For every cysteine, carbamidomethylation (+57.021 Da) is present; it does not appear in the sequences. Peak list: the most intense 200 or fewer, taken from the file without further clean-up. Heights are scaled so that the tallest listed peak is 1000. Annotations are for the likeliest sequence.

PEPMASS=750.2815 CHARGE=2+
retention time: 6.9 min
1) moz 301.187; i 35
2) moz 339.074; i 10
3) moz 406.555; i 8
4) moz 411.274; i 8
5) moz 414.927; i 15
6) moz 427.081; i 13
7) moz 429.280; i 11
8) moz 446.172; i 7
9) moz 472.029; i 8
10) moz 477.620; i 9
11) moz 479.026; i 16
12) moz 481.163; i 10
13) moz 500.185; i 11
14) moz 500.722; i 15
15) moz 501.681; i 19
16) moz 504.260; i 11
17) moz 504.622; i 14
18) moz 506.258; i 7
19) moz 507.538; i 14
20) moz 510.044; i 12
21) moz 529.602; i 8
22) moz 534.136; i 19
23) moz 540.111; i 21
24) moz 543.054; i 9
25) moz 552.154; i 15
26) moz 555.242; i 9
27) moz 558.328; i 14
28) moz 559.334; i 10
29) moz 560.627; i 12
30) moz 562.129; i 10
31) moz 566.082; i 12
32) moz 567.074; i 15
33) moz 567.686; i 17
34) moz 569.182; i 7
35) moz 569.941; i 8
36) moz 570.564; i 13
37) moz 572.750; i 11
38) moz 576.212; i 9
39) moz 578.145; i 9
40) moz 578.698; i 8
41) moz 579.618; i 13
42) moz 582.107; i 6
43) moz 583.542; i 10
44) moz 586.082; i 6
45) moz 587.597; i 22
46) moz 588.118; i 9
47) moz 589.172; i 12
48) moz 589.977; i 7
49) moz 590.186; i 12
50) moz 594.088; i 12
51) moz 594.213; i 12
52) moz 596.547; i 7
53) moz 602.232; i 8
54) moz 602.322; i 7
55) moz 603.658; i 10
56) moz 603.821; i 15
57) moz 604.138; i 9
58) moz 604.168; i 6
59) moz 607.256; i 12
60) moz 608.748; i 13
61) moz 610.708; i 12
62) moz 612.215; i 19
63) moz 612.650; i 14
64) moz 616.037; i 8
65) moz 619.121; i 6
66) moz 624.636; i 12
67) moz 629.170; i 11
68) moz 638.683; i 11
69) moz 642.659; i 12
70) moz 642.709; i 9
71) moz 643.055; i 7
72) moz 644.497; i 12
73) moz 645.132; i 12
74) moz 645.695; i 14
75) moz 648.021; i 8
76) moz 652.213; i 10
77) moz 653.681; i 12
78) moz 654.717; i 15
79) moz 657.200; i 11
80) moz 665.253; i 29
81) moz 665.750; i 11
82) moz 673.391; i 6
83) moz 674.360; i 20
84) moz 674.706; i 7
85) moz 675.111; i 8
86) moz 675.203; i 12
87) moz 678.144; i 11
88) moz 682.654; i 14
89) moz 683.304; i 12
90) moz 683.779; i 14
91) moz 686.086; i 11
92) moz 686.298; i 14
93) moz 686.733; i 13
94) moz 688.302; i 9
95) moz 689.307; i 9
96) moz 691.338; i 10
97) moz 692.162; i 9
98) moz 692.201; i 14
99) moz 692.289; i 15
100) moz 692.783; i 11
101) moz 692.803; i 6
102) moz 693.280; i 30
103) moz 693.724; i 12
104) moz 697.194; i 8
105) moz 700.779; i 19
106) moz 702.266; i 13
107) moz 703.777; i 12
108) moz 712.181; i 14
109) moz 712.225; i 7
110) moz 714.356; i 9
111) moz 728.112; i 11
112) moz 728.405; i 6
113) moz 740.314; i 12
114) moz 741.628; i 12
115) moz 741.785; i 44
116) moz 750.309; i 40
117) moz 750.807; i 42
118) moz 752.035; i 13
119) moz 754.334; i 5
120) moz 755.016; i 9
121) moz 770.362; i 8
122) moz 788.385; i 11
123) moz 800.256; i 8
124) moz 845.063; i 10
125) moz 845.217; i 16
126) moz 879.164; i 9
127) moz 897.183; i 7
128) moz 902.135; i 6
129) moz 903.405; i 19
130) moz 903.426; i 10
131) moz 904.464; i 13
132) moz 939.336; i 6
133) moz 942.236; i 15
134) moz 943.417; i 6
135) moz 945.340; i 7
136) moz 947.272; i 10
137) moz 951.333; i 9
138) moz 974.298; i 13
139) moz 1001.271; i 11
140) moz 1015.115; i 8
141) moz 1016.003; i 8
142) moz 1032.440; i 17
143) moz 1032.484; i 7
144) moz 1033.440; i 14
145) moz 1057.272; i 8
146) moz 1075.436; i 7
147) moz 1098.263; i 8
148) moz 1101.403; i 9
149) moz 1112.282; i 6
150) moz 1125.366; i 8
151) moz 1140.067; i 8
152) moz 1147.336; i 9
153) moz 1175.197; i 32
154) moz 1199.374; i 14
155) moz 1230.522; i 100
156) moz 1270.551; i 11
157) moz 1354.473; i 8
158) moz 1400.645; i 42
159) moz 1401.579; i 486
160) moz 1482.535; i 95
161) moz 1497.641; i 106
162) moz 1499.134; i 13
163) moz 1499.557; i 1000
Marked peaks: 301.187 = y3, 429.280 = y4, 558.328 = y5, 788.385 = y7, 903.405 = y8, 1032.440 = y9, 712.181 = b6, 942.236 = b8, 1199.374 = b10, 411.274 = y4-H2O, 770.362 = y7-H2O, 1230.522 = y11-H3PO4, 1101.403 = b10-H3PO4, 1499.557 = precursor, 559.334 = y5 M+1, 1033.440 = y9 M+1
Top hit: NGS(+79.97)EEDDDEKPGK - 0.90
Error: +1.6 ppm; Intensity explained: 35%; Backbone bonds with an ion: 6 of 12; Protein match: Ubinuclein-2 (UBN2, Q6ZU65); Location: 582-594; Residues whose order the peaks leave open: N1-E4, P11-K13

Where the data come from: The sample material stems from Homo sapiens. Experimental condition: strain: HEK293T; material: cell lysate; extract: TiO2 phosphopeptide enrichment. Protein cleavage by trypsin.